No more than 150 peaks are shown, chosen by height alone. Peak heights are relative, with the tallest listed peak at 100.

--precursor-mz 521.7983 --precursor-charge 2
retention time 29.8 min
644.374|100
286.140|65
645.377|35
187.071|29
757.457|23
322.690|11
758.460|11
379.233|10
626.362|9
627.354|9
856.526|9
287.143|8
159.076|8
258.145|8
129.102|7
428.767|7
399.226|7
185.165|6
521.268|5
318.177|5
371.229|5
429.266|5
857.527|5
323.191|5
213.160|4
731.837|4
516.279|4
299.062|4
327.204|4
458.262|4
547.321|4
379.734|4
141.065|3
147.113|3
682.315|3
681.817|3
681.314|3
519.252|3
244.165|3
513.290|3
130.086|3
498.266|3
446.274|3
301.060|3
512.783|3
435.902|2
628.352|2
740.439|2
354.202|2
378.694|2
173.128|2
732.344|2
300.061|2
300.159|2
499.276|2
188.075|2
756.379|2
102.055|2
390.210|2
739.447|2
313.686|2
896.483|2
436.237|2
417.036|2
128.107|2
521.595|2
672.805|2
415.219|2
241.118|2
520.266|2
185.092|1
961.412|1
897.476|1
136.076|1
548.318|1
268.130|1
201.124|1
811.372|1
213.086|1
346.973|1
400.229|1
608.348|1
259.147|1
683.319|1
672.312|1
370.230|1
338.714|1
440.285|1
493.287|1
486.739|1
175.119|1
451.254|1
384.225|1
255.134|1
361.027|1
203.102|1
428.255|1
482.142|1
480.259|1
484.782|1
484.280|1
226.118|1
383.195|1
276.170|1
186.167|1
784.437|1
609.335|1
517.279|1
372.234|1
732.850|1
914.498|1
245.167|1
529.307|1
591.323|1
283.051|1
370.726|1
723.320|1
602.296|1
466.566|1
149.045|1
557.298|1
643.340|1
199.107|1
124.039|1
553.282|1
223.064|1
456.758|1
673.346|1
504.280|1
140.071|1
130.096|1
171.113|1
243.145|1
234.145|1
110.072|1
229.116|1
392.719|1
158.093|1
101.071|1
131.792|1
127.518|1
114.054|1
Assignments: [(102.055, "imm. E"), (129.102, "y1-H2O"), (130.086, "y1-NH3"), (147.113, "y1"), (159.076, "a2"), (171.113, "internal PT-CO"), (185.165, "internal VL-CO"), (186.167, "internal VL-CO+i"), (187.071, "b2"), (188.075, "b2+i"), (199.107, "internal PT"), (201.124, "internal EV-CO"), (213.160, "internal VL"), (229.116, "internal EV"), (243.145, "y2-H2O"), (258.145, "a3"), (259.147, "a3+i"), (268.130, "b3-H2O"), (286.140, "b3"), (287.143, "b3+i"), (313.686, "y6-H2O(2+)"), (318.177, "y3"), (322.690, "y6(2+)"), (323.191, "y6(2+)+i"), (327.204, "internal PTK"), (370.230, "y7-H2O(2+)"), (371.229, "a4"), (372.234, "a4+i"), (379.233, "y7(2+)"), (379.734, "y7(2+)+i"), (384.225, "internal PTKG"), (399.226, "b4"), (400.229, "b4+i"), (428.767, "y8(2+)"), (429.266, "y8(2+)+i"), (440.285, "internal LPTK"), (446.274, "y4"), (484.280, "y9-H2O(2+)"), (484.782, "y9-H2O(2+)+i"), (493.287, "y9(2+)"), (498.266, "internal PTKGN"), (513.290, "precursor-NH3(2+)"), (529.307, "y5-H2O"), (547.321, "y5"), (626.362, "y6-H2O"), (644.374, "y6"), (645.377, "y6+i"), (739.447, "y7-H2O"), (757.457, "y7"), (758.460, "y7+i"), (856.526, "y8"), (857.527, "y8+i"), (896.483, "b9")]
Interpretation: GEVLPTKGNK, probability 99%
Modified residues: none | Molecular formula: C45H79N13O15 | Explained intensity: 75% | Cleavages seen: 8 of 9 | Order not fixed by the main ion series: G8-N9

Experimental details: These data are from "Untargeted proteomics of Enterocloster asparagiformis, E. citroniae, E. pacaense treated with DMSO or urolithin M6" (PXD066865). Sample details: material: cell lysate; treatment: vehicle (DMSO); time: 4 h. Cleaved with trypsin. Source instrument: Orbitrap Fusion.